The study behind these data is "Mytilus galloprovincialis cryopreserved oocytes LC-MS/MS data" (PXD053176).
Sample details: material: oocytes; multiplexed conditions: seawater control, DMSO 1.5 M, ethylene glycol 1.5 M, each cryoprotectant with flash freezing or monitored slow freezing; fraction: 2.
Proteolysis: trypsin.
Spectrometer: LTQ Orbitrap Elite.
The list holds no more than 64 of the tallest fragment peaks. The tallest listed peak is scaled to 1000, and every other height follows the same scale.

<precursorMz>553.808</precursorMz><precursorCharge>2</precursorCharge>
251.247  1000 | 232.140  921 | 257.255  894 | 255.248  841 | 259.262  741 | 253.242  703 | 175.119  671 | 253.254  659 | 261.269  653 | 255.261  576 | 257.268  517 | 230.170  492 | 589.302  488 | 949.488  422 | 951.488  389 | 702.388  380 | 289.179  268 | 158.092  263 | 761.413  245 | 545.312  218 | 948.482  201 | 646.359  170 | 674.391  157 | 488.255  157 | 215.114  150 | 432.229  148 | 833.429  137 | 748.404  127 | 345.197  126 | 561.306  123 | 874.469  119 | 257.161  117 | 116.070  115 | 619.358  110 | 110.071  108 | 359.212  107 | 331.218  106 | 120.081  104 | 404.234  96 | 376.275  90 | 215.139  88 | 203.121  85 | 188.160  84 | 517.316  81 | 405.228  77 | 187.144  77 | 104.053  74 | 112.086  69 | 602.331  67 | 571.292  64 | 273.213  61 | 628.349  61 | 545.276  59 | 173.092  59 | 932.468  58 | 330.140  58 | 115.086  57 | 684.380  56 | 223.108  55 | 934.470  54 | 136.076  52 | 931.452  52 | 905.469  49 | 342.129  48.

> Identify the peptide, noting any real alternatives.
[+229.1629]-EETLMVR (99%)

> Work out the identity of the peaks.
immonium M = 104.053, immonium R-NH3 = 112.086, y1-NH3 = 158.092, y1 = 175.119, intact tag = 230.170, y2-NH3 = 257.161, a1 = 331.218, b1 = 359.212, y3 = 405.228, b2 = 488.255, a3 = 561.306, b3-H2O = 571.292, b3 = 589.302, y5-NH3 = 602.331, y5 = 619.358, a4 = 674.391, b4-H2O = 684.380, b4 = 702.388, y6 = 748.404, b5 = 833.429
Likely co-fragmented peptide: [+229.1629]-DSLTLDGR/2 at m/z 553.31, with y2 = 232.140, b2 = 432.229, b3 = 545.312, b4 = 646.359, y7 = 761.413, b6 = 874.469